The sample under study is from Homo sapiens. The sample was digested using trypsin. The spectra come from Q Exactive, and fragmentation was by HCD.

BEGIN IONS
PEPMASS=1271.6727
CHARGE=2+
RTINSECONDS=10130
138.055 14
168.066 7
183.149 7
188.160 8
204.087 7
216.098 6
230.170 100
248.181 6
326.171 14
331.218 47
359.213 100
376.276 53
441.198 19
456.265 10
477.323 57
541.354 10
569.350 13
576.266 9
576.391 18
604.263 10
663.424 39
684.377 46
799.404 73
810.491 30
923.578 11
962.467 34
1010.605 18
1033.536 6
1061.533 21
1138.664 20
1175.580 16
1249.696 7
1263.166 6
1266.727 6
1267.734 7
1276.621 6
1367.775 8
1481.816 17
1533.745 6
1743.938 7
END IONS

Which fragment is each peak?
m/z 216.098: int NT
m/z 230.170: whole tag
m/z 326.171: int PLD
m/z 331.218: a1
m/z 359.213: b1
m/z 376.276: y1
m/z 441.198: int PLDD
m/z 456.265: b2
m/z 477.323: y2
m/z 541.354: a3
m/z 569.350: b3
m/z 576.391: y3
m/z 604.263: int PLDDY
m/z 663.424: y4
m/z 684.377: b4
m/z 799.404: b5
m/z 810.491: y5
m/z 923.578: y6
m/z 962.467: b6
m/z 1010.605: y7
m/z 1033.536: a7
m/z 1061.533: b7
m/z 1138.664: y9
m/z 1175.580: b8
m/z 1249.696: y10-17
m/z 1263.166: precursor-17^2
m/z 1266.727: y10
m/z 1267.734: y10 iso1
m/z 1276.621: b9
m/z 1367.775: y11
m/z 1481.816: y12
m/z 1743.938: y14

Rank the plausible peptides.
[TMT6plex]-EPLDDYVNTQGASLFSVTK[TMT6plex]
ID confidence: 99%

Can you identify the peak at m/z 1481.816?
m/z 1481.816 is identified as y12, representing the last 12 residues (NTQGASLFSVTK), charge 1+.

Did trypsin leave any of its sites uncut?
Zero.